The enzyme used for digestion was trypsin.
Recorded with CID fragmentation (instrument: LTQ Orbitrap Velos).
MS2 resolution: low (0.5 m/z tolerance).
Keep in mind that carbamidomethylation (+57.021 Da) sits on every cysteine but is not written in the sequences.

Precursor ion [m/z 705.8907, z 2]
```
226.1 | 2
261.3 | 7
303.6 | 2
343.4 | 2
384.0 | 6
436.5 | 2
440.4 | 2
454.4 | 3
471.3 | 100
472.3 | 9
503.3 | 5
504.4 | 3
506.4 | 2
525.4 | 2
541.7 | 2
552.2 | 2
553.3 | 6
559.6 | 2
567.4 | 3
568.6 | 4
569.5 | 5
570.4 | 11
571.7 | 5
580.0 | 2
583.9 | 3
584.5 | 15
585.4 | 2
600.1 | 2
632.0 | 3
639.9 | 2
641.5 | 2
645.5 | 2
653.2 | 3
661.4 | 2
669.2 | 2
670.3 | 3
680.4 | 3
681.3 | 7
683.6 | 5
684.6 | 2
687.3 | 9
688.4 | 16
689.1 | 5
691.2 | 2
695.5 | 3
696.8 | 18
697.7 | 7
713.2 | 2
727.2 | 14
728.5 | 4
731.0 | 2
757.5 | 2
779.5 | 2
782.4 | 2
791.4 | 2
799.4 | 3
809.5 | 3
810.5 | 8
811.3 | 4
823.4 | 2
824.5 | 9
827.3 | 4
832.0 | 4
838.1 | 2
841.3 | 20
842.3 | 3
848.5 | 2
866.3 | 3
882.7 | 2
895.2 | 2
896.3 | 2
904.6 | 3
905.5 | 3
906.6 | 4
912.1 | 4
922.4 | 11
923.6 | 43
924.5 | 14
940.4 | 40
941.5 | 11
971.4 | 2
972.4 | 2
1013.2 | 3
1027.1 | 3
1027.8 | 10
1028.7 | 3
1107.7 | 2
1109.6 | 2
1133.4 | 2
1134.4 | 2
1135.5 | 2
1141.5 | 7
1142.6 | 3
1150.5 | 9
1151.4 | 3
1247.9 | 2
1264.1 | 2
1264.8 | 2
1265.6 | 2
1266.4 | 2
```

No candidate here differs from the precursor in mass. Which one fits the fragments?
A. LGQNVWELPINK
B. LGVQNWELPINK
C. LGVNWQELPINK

(C)
Matched b and y ions per candidate: 8 for A, 11 for B and 14 for C.

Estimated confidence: high, 99%
Annotation: 471.3 is y4; 940.4 is b8; 841.3 is y7; 696.8 is precursor-18^2; 584.5 is y5; 941.5 is b8 isotope; 922.4 is b8-18; 570.4 is b5; 1027.8 is y8; 1150.5 is b10; 472.3 is y4 isotope; 824.5 is y7-17; 681.3 is b6-17; 1141.5 is y9; 261.3 is y2; 553.3 is b5-17; 827.3 is b7; 1028.7 is y8 isotope; 1142.6 is y9 isotope; 842.3 is y7 isotope; 680.4 is b6-18; 1151.4 is b10 isotope; 713.2 is y6; 1264.8 is b11; 585.4 is y5 isotope